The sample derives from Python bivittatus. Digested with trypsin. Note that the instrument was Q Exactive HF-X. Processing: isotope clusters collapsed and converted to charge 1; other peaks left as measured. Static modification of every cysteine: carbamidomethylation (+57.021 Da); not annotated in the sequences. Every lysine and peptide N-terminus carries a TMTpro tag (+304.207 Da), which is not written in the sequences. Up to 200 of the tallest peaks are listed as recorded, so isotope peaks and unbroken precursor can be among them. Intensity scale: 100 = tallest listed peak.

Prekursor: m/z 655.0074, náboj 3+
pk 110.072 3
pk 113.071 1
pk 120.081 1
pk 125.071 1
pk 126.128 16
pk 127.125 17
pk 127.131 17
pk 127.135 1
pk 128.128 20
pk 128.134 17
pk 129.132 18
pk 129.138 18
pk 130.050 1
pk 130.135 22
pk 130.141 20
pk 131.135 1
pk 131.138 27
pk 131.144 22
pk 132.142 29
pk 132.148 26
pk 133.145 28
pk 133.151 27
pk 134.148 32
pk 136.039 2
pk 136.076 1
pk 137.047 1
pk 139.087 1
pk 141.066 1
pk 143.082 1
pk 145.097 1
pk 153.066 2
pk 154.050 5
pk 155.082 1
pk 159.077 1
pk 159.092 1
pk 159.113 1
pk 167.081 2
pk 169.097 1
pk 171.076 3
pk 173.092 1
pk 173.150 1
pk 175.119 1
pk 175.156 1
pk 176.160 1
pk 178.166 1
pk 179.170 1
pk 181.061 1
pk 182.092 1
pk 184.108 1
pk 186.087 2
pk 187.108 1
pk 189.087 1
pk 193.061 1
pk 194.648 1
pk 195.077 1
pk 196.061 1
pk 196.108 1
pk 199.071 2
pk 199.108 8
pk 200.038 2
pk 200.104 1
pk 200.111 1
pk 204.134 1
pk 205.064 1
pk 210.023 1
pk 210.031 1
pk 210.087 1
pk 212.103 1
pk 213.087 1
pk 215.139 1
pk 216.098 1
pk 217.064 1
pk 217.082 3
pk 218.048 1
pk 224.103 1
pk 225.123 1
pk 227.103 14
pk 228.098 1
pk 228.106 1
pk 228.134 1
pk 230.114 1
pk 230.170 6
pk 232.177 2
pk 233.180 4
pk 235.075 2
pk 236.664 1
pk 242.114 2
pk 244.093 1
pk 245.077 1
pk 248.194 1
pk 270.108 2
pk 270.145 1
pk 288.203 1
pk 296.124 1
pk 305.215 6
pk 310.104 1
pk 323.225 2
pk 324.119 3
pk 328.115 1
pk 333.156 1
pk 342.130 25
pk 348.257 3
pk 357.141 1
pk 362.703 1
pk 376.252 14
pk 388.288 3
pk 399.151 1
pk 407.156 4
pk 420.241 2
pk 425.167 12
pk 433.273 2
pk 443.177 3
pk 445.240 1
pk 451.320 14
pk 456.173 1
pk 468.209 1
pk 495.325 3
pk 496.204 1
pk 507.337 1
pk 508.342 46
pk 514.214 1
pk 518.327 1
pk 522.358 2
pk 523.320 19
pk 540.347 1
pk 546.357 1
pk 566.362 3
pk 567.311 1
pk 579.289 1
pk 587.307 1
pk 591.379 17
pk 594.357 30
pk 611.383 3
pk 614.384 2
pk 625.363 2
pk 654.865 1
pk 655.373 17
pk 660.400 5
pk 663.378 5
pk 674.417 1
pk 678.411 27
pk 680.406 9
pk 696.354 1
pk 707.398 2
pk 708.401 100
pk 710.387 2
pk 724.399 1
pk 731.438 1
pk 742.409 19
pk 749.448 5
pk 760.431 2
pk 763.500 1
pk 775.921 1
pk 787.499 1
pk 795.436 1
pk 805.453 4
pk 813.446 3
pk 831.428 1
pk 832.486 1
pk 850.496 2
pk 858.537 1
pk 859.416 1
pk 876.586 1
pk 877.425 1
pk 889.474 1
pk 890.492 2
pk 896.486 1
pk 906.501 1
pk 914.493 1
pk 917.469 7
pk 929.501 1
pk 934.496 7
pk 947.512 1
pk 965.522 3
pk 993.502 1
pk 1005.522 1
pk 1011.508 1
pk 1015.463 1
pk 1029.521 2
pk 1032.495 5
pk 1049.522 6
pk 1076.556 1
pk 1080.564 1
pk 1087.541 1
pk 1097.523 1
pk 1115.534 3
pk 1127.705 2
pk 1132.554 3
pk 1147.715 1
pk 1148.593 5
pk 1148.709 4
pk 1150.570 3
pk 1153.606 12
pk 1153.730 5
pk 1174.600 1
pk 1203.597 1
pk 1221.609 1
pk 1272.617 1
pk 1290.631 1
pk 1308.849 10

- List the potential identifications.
  AFANPEDTASM[Oxidation]GK, almost certain

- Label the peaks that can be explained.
  708.401	b4
508.342	y2
134.148	reporter ion
594.357	b3
132.142	reporter ion
133.145	reporter ion
131.138	reporter ion
133.151	reporter ion
678.411	y4-CH4SO
132.148	reporter ion
342.130	int(PED)
131.144	reporter ion
130.135	reporter ion
130.141	reporter ion
128.128	reporter ion
742.409	y4
523.320	b2
129.132	reporter ion
129.138	reporter ion
591.379	y3-CH4SO
127.125	reporter ion
127.131	reporter ion
128.134	reporter ion
126.128	reporter ion
451.320	y1
376.252	b1
227.103	int(PE)
680.406	a4
199.108	int(PE-CO)
934.496	b6
917.469	b6-NH3
305.215	tag ion
1049.522	b7
749.448	y5-CH4SO
1032.495	b7-NH3
805.453	b5
813.446	y5
965.522	y7-CH4SO
348.257	a1
566.362	a3
443.177	int(PEDT)
1132.554	b8-H2O
1150.570	b8
324.119	int(PED-H2O)
217.082	int(DT)
495.325	a2
235.075	int(SM[Oxidation])
199.071	int(DT-H2O)
1029.521	y7
850.496	y6-CH4SO
186.087	int(AN)
795.436	y5-H2O
456.173	int(NPED)
173.092	int(TA)
906.501	a6
914.493	y6
228.106	int(PE) iso1
120.081	immonium F
896.486	y6-H2O
145.097	int(TA-CO)
724.399	y4-H2O
189.087	int(DT-CO)
333.156	int(FAN)
362.703	y4-H2O++
514.214	int(PEDTA)
212.103	int(NP)
159.077	int(AS)
1221.609	b9
1290.631	b10-H2O
141.066	int(AS-H2O)
200.111	int(PE-CO) iso1
127.135	reporter ion
217.064	int(SM[Oxidation]-H2O)
1011.508	y7-H2O
1203.597	b9-H2O
155.082	int(TA-H2O)
184.108	int(NP-CO)
205.064	int(M[Oxidation]G)
131.135	reporter ion
245.077	int(ED)